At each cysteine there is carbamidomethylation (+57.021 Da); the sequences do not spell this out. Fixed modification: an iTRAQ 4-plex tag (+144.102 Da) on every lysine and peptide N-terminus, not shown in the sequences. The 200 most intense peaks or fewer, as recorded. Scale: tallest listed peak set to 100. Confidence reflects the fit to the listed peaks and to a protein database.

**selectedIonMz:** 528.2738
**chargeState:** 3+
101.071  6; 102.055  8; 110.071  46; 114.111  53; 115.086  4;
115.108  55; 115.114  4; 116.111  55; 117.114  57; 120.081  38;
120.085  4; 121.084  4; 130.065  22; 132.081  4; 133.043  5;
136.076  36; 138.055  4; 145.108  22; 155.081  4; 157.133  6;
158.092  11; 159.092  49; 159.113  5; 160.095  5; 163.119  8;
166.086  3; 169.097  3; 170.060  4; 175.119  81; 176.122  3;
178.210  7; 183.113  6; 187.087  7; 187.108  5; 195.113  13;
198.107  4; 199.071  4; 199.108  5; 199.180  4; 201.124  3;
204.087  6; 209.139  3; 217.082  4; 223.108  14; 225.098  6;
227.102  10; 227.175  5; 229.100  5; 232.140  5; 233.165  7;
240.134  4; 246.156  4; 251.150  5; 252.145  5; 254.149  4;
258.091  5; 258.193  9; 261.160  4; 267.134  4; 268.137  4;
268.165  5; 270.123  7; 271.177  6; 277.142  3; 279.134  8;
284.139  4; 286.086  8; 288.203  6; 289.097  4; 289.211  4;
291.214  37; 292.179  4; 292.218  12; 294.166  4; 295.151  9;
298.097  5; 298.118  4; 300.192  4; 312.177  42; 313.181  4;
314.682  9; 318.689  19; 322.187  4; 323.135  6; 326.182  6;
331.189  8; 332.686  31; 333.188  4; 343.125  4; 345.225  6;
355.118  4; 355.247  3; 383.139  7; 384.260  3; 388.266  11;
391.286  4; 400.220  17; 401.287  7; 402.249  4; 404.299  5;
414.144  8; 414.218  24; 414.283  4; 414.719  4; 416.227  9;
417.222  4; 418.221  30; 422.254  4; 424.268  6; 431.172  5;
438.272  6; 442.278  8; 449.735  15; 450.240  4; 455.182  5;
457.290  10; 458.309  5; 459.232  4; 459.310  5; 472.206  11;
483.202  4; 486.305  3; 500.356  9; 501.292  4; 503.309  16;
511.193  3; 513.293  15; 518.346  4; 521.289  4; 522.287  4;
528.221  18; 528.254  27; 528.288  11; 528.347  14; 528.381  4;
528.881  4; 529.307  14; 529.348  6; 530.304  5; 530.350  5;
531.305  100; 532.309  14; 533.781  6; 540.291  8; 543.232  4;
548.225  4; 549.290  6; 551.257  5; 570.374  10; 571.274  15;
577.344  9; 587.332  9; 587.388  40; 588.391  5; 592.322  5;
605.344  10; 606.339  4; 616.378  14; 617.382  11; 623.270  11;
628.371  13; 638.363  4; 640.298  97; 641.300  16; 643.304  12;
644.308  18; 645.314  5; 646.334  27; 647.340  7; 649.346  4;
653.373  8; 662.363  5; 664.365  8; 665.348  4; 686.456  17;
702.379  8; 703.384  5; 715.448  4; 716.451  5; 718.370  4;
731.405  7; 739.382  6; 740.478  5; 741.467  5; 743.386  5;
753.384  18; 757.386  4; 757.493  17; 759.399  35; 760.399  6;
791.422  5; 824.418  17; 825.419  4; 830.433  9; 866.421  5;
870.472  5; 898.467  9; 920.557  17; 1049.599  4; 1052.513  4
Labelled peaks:
175.12 y1 +R
312.18 y2 +H
472.21 y3 +C
571.27 y4 +V
640.30 y5 +S[Dehydrated]
753.38 y6 +L
824.42 y7 +A
1052.51 y9 +PM
331.19 b1 +W
418.22 b2 +S
531.31 b3 +L
759.40 b5 +PM
830.43 b6 +A
158.09 y1-NH3
294.17 y2-H2O
295.15 y2-NH3
455.18 y3-NH3
623.27 y5-NH3
513.29 b3-H2O
503.31 a3
731.41 a5
169.10 int S[Dehydrated]V
183.11 int LS[Dehydrated]
201.12 int SL
229.10 int PM
254.15 int ALS[Dehydrated]
298.10 int CH
110.07 Imm-H
133.04 Imm-C(cam)
159.09 Imm-W
145.11 cleaved tag
114.11 tag reporter
115.11 tag reporter
115.11 tag reporter
116.11 tag reporter
117.11 tag reporter
160.10 Imm-W isotope
176.12 y1 isotope
313.18 y2 isotope
532.31 b3 isotope
641.30 y5 isotope
760.40 b5 isotope
825.42 y7 isotope
Candidate: WSLPMALS[Dehydrated]VCHR (90%)
Modifications: dehydration on S8
Elemental formula: C68[13C]3H111N20[15N]O16S2
Theoretical neutral mass: 1581.8030 Da
Error: -2.2 ppm
Share of listed intensity explained: 44%
Backbone bonds with an ion: 10 of 11
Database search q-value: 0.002
Residues whose order the peaks leave open: P4-M5

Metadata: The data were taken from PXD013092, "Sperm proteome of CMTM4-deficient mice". Sample organism: Mus musculus. Sample conditions: material: sperm; itraq mix: Cmtm4 knockout and wild type. Digestion of the proteins employed trypsin. The measurements were made on Q Exactive.